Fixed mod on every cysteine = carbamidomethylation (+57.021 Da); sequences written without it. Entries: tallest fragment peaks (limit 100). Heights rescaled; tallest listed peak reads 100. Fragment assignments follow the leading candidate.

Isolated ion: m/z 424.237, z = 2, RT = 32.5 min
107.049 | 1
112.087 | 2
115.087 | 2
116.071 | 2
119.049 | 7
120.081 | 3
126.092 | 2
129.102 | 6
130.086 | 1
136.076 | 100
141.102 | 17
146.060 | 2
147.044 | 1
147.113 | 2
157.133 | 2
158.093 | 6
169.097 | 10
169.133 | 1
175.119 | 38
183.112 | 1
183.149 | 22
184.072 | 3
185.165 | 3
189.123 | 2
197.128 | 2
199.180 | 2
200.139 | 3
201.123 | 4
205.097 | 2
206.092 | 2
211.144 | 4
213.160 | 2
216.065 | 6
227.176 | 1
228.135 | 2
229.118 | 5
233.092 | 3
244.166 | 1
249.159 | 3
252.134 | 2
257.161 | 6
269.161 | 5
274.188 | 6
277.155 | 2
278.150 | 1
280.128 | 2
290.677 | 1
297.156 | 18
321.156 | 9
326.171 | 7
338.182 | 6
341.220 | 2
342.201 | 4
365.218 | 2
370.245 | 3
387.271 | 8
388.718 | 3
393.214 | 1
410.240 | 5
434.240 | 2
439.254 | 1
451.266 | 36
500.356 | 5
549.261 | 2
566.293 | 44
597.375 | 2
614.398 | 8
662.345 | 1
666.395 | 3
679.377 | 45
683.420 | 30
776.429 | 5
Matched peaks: 175.119 (y1 +R) | 338.182 (y2 +Y) | 451.266 (y3 +L) | 566.293 (y4 +D) | 679.377 (y5 +L) | 776.429 (y6 +P) | 388.718 (y6++) | 169.097 (b2 +AP) | 158.093 (y1-NH3) | 321.156 (y2-NH3) | 434.240 (y3-NH3) | 549.261 (y4-NH3) | 662.345 (y5-NH3) | 141.102 (a2) | 183.149 (internal PL-CO) | 201.123 (internal LD-CO) | 211.144 (internal PL) | 229.118 (internal LD) | 249.159 (internal LY-CO) | 277.155 (internal LY) | 326.171 (internal PLD) | 342.201 (internal LDL) | 439.254 (internal PLDL) | 112.087 (immonium R-NH3) | 136.076 (immonium Y)
Proposed sequence: APLDLYR (0.99)
Theoretical neutral mass: 846.4600 Da | Matched intensity: 68% | Backbone bonds with an ion: 6 of 6 | Neutral mass: 846.459 Da

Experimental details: The sample: run type: standard. Dissociation method: HCD. Source: synthetic peptides.